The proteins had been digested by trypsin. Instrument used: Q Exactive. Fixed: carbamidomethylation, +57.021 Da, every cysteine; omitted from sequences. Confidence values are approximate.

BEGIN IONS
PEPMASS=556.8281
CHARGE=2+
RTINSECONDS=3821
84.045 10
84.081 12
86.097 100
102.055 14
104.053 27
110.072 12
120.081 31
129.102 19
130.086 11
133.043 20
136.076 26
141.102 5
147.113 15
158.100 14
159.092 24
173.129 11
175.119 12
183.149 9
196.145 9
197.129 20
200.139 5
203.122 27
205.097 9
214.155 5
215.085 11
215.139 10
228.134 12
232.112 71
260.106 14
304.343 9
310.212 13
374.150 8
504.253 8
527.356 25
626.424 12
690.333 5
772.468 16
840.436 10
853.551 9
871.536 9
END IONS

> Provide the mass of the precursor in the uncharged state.
1111.642 Da, found by subtracting 1.00728 from the m/z and multiplying the difference by 2.

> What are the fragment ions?
imm. L/I = 86.097, a2 = 232.112, y5 = 527.356, int(VP) = 197.129, a1 = 133.043, y1-H2O = 129.102, y1 = 147.113, b2 = 260.106, int(IVP) = 310.212, y6 = 626.424, imm. K-NH3 = 84.081, int(NI) = 228.134, y1-NH3 = 130.086, y8 = 853.551, b3 = 374.150, y2-H2O = 200.139

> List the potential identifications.
CVNIVPVIAK
Conf.: 0.99
Alternatives: -

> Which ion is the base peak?
m/z 86.097 represents imm. L/I, namely the immonium ion of leucine or isoleucine.

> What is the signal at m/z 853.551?
The identity of the m/z 853.551 peak is y8: the last 8 residues (NIVPVIAK), charge 1+.